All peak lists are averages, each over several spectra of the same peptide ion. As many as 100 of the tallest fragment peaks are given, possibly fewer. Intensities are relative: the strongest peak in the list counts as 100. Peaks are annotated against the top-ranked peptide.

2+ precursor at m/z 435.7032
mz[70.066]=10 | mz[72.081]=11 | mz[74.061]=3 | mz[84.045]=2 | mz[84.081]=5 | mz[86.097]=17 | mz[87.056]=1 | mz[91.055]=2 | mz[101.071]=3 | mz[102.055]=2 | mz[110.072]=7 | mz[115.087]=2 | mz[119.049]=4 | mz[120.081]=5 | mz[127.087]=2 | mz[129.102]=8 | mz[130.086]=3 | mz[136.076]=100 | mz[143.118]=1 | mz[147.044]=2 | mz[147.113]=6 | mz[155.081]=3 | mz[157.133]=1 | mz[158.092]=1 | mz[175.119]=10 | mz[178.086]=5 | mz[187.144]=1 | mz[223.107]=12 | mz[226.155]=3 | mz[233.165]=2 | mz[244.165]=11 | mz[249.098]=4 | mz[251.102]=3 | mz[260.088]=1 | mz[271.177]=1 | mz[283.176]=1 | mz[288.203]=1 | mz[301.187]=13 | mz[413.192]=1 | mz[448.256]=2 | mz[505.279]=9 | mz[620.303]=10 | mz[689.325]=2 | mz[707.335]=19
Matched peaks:
147.113 y1
244.165 y2
301.187 y3
448.256 y4
505.279 y5
620.303 y6
707.335 y7
251.102 b2
129.102 y1-H2O
130.086 y1-NH3
226.155 y2-H2O
283.176 y3-H2O
689.325 y7-H2O
223.107 a2
127.087 internal GP-CO
155.081 internal GP
260.088 internal SDG
70.066 imm P
84.081 imm K-NH3
120.081 imm F
136.076 imm Y
Peptide: YSDGFGPK, 0.99
PTMs: none
Chemical formula: C40H55N9O13
Intensity explained: 73%
Protein match: Acetylornithine/succinyldiaminopimelate aminotransferase (argD, P18335)
Position in protein: 157-164
Protein's organism: Escherichia coli
Order not shown by the fragments: none

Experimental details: Species sampled: Escherichia coli. Fragmentation = HCD.